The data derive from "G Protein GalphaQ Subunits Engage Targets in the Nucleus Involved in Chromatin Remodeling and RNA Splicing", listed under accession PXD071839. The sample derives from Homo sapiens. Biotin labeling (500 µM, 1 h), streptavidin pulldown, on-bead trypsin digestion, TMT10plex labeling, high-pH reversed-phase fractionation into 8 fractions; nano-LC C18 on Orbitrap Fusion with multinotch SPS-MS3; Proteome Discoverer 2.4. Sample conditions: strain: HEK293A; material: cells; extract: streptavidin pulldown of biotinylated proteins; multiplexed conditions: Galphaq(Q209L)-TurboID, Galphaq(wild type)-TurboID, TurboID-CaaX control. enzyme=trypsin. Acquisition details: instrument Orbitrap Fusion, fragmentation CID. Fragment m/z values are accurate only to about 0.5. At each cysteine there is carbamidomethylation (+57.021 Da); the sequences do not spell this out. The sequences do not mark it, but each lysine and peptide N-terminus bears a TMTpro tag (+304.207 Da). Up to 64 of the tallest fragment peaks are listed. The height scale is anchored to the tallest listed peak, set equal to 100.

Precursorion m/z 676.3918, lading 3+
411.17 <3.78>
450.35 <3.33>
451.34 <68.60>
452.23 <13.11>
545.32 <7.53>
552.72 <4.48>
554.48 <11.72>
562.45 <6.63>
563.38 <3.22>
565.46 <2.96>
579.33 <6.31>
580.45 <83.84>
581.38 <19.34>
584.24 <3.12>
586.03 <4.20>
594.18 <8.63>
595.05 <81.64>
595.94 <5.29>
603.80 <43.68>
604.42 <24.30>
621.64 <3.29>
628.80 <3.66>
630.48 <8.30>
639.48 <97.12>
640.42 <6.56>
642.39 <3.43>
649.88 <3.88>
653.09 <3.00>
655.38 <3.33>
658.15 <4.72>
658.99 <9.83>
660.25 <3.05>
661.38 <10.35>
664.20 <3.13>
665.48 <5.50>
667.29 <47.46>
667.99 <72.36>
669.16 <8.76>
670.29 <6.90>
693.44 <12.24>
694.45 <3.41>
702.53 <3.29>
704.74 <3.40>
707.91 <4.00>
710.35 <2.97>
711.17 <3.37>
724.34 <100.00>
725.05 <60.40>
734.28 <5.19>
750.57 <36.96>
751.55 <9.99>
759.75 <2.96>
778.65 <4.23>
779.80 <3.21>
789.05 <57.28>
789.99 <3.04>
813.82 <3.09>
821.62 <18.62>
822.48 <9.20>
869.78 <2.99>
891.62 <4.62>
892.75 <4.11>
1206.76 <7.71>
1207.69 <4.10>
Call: STLGDLDTVAGLEK
Confidence: 99%
Not ruled out: none
Precursor mass error: +4.6 ppm
Matched intensity: 73%
Bonds covered: 8 of 13
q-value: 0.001
Protein's organism: Homo sapiens
Order not fixed by the main ion series: S1-D5, D7-T8
Labelled peaks:
b12(2+)	724.34
b10(2+)	639.48
y2	580.45
b9-H2O(2+)	595.05
b11(2+)	667.99
y1	451.34
b13(2+)	789.05
b9(2+)	603.80
y4	750.57
y2 isotope	581.38
y5	821.62
y1 isotope	452.23
y3	693.44
b8(2+)	554.48
y4 isotope	751.55
b11-H2O(2+)	658.99
y5 isotope	822.48
b10-H2O(2+)	630.48
b9	1206.76
y2-H2O	562.45
b6	891.62
b5	778.65
b9 isotope	1207.69
y3 isotope	694.45